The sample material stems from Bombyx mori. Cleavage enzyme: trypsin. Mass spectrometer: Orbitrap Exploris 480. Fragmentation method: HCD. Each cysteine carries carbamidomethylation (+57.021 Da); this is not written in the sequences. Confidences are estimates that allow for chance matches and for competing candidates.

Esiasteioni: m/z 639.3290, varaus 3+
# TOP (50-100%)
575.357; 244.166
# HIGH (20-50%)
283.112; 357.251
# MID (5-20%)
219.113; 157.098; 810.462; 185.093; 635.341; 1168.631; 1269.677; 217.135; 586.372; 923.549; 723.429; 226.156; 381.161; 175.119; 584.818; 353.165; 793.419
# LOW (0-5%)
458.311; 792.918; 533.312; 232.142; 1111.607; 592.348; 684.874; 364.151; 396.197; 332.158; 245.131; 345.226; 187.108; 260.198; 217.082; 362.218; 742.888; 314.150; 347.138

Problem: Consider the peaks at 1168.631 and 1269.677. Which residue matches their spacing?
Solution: Observed 101.046, residue mass 101.048, matched to threonine (T).

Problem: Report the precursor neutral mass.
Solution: Taking the proton mass 1.00728 off the m/z and then multiplying by 3 gives 1914.965 Da.

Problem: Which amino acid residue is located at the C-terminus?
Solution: R, arginine.

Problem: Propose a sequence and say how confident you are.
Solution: {"SPFTDVTGGMISHQLLGR": "99%"}

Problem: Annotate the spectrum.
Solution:
157.10 a2
175.12 y1
185.09 b2
232.14 y2
314.15 b3-H2O
332.16 b3
345.23 y3
347.14 TGGM internal
362.22 y6++
364.15 FTD internal
458.31 y4
584.82 y11++
586.37 y5
635.34 y12++
684.87 y13++
723.43 y6
792.92 y15++
793.42 y15++ M+1
810.46 y7
923.55 y8
1111.61 y10
1168.63 y11
1269.68 y12